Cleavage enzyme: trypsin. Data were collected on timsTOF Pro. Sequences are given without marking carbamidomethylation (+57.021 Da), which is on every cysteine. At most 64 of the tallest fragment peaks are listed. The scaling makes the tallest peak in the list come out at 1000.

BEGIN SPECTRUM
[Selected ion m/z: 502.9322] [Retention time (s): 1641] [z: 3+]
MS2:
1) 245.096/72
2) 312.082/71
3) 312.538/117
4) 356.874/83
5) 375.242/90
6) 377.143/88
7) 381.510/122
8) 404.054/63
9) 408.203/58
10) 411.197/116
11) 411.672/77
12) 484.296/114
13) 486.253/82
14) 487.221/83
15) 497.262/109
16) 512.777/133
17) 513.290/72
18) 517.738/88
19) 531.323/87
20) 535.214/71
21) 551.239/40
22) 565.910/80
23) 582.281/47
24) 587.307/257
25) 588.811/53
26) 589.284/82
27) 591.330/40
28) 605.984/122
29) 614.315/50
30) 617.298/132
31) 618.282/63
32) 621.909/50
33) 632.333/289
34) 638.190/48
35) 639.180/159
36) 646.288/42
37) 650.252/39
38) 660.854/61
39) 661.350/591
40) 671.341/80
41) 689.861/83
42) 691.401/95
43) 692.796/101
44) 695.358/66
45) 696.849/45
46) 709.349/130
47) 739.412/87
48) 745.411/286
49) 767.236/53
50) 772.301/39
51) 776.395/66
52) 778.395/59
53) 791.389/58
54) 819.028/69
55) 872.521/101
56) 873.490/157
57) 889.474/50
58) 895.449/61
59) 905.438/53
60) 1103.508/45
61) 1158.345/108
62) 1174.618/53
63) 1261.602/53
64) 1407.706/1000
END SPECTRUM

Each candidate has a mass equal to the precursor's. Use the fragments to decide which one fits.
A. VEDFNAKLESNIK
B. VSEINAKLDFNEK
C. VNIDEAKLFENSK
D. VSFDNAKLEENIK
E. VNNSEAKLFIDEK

(D)

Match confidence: very high, 99%
Fragment annotation:
377.143,internal FDN
486.253,y4-17
497.262,prec-17(3+)
587.307,y10(2+)
614.315,y5-18
632.333,y5
660.854,y11(2+)
695.358,y12-18(2+)
745.411,y6
873.490,y7
1407.706,y12